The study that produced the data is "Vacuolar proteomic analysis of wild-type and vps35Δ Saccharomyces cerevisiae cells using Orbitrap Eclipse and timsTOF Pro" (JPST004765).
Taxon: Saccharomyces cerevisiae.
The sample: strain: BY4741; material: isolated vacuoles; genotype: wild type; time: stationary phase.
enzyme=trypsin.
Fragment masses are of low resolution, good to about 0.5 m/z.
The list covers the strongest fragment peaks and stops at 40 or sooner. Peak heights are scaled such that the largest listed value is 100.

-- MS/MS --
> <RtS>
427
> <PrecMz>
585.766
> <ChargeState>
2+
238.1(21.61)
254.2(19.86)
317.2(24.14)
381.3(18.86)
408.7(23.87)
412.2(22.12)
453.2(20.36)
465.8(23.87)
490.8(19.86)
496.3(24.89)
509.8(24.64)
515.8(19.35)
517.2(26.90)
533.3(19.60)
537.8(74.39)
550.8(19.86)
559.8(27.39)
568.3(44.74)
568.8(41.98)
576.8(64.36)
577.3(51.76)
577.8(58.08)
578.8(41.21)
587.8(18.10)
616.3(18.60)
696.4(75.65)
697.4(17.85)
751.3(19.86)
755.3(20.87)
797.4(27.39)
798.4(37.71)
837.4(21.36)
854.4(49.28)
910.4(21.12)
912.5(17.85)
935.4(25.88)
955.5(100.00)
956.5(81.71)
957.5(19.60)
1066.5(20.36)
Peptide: SQTGTAEDYAK 99%
Theoretical neutral mass: 1169.5200 Da
Matched intensity: 37%
Backbone bonds with an ion: 6 of 10
Taxon: Saccharomyces cerevisiae
Precursor neutral mass: 1169.517 Da
Residues the ladder does not order: S1-Q2, A6-E7, Y9-K11
Fragment matches: 317.2: b3, 381.3: y3, 496.3: y4, 533.3: y10-H2O++, 576.8: precursor-H2O++, 696.4: y6, 697.4: y6 iso1, 797.4: y7, 837.4: y8-NH3, 854.4: y8, 935.4: b9-H2O, 955.5: y9, 1066.5: y10-NH3